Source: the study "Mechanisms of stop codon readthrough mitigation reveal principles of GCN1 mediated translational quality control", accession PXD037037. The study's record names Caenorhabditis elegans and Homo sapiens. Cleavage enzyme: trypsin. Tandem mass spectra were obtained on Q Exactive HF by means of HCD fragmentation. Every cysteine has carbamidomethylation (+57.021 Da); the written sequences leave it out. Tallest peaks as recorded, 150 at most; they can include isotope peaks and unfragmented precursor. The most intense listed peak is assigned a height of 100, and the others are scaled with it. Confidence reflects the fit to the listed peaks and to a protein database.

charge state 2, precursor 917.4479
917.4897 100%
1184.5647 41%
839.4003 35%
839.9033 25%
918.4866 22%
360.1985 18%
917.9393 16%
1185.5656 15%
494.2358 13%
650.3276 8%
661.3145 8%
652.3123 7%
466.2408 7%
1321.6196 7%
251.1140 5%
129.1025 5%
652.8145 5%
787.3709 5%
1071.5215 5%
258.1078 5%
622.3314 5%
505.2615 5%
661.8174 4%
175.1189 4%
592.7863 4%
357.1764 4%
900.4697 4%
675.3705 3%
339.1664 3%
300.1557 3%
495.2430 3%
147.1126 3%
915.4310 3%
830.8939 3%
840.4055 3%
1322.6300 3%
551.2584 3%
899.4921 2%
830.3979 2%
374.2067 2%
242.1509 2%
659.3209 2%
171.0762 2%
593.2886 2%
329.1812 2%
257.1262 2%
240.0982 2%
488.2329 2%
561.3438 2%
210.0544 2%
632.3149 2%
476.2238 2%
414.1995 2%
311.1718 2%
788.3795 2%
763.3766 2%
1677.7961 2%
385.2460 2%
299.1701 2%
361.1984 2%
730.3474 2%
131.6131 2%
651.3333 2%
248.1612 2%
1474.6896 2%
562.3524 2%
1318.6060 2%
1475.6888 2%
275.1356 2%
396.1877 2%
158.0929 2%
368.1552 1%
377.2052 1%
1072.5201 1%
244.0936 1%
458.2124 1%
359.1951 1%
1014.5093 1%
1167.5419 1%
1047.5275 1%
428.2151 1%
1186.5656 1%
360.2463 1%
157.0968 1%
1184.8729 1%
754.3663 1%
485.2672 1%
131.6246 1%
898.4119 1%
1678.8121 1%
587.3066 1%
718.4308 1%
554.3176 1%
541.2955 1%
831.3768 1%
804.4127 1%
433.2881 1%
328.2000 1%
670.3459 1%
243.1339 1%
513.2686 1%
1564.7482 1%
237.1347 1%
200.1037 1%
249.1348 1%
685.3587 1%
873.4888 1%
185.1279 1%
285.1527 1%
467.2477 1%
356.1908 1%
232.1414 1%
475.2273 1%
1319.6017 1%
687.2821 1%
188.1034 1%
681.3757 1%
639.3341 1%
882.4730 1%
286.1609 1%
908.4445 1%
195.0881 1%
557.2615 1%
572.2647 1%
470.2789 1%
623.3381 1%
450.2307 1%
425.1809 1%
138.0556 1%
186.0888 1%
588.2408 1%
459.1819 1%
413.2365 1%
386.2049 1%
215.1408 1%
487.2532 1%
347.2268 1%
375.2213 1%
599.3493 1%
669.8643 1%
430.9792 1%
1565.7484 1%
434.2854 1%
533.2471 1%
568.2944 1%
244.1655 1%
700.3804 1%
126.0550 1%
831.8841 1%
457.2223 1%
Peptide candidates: {"GVP[Oxidation]GSVHP[Oxidation]GVQGPTGDQGR": 0.90}
Formula: C75H120N26O28
Mass error: +2.6 ppm
Bond coverage: 15 of 18
Protein's organism: Caenorhabditis elegans
Order not fixed by the main ion series: G1-V2, P13-G15
Assigned peaks:
175.12  y1
232.14  y2
360.20  y3
475.23  y4
730.35  y7
787.37  y8
915.43  y9
458.21  y9(2+)
1014.51  y10
1071.52  y11
1184.56  y12
592.79  y12(2+)
1321.62  y13
661.31  y13(2+)
754.37  y15(2+)
1564.75  y16
1677.80  y17
839.40  y17(2+)
157.10  b2
414.20  b5
513.27  b6
650.33  b7
763.38  b8
1047.53  b11
1474.69  b16
830.40  b18(2+)
158.09  y1-17
457.22  y4-18
898.41  y9-17
1167.54  y12-17
652.31  y13-18(2+)
830.89  y17-17(2+)
396.19  b5-18
632.31  b7-18
129.10  a2
242.15  a3
386.20  a5
622.33  a7
908.44  precursor-18(2+)
171.08  P[Oxidation]G internal
186.09  QG internal
237.13  VH internal
240.10  P[Oxidation]GS-18 internal
244.09  DQ internal
251.11  HP[Oxidation] internal
258.11  P[Oxidation]GS internal
357.18  VP[Oxidation]GS internal
494.24  P[Oxidation]GSVH internal
361.20  y3 M+1
495.24  P[Oxidation]GSVH internal M+1
593.29  y12(2+) M+1
623.34  a7 M+1
651.33  b7 M+1
652.81  y13-18(2+) M+1
661.82  y13(2+) M+1
788.38  y8 M+1
839.90  y17(2+) M+1
840.41  y17(2+) M+2
1072.52  y11 M+1
1185.57  y12 M+1
1186.57  y12 M+2
1322.63  y13 M+1
1475.69  b16 M+1
1565.75  y16 M+1
1678.81  y17 M+1